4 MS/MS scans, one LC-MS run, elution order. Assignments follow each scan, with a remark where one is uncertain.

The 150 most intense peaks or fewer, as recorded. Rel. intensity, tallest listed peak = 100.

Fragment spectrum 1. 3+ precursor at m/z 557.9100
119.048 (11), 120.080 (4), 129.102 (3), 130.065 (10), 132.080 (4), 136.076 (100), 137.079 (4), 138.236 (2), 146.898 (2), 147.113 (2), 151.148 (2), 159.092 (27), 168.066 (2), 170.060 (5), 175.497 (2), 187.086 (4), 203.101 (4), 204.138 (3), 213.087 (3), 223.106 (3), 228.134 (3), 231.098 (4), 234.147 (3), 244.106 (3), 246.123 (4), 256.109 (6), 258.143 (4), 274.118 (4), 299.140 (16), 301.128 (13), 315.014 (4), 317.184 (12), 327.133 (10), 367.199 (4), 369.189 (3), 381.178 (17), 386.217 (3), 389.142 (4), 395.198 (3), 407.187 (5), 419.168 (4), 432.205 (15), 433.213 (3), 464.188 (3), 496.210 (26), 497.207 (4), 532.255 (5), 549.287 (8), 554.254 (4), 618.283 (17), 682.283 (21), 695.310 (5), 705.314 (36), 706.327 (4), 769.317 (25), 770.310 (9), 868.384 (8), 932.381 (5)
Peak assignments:
147.113 → y1 +K
234.147 → y2 +S
381.178 → y3 +M[Oxidation]
496.210 → y4 +D
682.283 → y5 +W
769.317 → y6 +S
932.381 → y7 +Y
327.133 → b2 +YY
129.102 → y1-H2O
317.184 → y3-CH4SO
432.205 → y4-CH4SO
618.283 → y5-CH4SO
868.384 → y7-CH4SO
299.140 → a2
228.134 → int GGL
244.106 → int WG
246.123 → int SW-CO
256.109 → int SW-H2O
274.118 → int SW
301.128 → int WGG
389.142 → int SWD
136.076 → Imm-Y
159.092 → Imm-W
137.079 → Imm-Y isotope
433.213 → y4-CH4SO isotope
Assignment: YYWGGLYSWDM[Oxidation]SK
Certainty: confident
Explained intensity: 67%
Observed mass: 1670.708 Da
Residues whose order the peaks leave open: W3-L6

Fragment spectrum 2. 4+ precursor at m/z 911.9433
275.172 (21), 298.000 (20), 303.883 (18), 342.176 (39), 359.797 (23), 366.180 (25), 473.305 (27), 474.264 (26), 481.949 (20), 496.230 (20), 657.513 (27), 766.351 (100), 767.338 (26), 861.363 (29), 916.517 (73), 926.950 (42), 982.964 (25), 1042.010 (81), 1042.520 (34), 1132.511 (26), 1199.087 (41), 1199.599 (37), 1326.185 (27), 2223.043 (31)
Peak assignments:
275.172 → y3 +AGK
473.305 → y5 +VV
916.517 → y10
926.950 → y17++
1199.087 → y22++
342.176 → b3 +NVQ
766.351 → b6 +FNY
1132.511 → b10-NH3
1199.599 → y22++ isotope
Assignment: NVQFNYPQASVTDVTQNNFHNYFGGSEIVVAGK
Certainty: possible
Observed mass: 3643.744 Da

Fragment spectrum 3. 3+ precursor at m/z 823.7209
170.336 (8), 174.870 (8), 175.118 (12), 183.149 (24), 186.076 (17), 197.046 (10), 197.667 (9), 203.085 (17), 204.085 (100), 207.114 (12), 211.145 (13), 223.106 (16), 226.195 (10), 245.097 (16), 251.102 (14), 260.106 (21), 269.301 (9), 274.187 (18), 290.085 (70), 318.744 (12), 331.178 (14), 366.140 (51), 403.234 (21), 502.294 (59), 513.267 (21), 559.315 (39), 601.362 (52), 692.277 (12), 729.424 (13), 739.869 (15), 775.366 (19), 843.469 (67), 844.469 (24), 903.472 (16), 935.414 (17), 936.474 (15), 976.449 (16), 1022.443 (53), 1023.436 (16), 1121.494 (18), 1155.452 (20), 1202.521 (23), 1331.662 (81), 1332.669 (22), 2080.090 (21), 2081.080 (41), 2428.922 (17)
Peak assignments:
175.118 → y1 +R
274.187 → y2 +V
403.234 → y3 +E
502.294 → y4 +V
601.362 → y5 +V
729.424 → y6 +Q
843.469 → y7 +N
203.085 → b2 +AM
260.106 → b3 +G
844.469 → y7 isotope
Assignment: AMGVPM[Oxidation]MGLDYSDEINQVVEVR
Certainty: possible
Could also be: AMGVPMM[Oxidation]GLDYSDEINQVVEVR (possible)
The peaks do not settle the modification site.
Observed mass: 2468.141 Da

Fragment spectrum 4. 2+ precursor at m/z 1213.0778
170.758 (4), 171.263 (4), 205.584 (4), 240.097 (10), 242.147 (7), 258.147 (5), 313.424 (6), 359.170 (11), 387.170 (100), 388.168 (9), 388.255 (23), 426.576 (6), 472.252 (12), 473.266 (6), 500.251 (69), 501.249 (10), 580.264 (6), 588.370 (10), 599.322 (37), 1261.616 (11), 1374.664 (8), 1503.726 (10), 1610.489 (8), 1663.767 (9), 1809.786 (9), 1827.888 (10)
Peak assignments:
388.255 → y3 +LQK
588.370 → y5 +TV
1261.616 → y12
1503.726 → y14 +EI
1663.767 → y15 +C[Carbamidomethyl]
240.097 → b2 +[Gln->pyro-Glu]-QQ
387.170 → b3 +F
500.251 → b4 +L
599.322 → b5 +V
258.147 → y2-NH3
1809.786 → y16-NH3
359.170 → a3
472.252 → a4
Assignment: [Gln->pyro-Glu]-QQFLVYC[Carbamidomethyl]EIDGSGNGWTVLQK
Certainty: probable
Explained intensity: 78%
Observed mass: 2424.141 Da
Residues whose order the peaks leave open: Q1-Q2, E8-I9, D10-W16, T17-V18, L19-K21

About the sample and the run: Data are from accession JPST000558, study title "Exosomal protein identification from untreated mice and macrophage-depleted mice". The analysed material came from Mus musculus. Exosomes isolated from mouse plasma; proteomic LC-MS/MS on a Q Exactive. Sample details: material: plasma-derived exosomes; treatment: macrophage depletion. Digestion enzyme: trypsin. Acquisition was done on Q Exactive.